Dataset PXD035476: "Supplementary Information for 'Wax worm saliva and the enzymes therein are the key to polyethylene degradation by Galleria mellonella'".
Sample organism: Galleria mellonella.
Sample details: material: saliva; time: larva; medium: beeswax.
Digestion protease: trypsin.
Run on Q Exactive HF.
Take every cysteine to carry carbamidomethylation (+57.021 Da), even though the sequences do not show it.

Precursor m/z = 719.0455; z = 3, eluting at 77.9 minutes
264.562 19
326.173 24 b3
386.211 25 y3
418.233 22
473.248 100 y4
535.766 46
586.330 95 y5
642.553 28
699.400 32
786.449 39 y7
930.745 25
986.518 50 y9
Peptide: PLDIDTLGNMVEASILSPNR [90%]
Mods: none | Intensity explained: 66% | Bond coverage: 6 of 19 | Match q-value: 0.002 | Observed mass: 2154.115 Da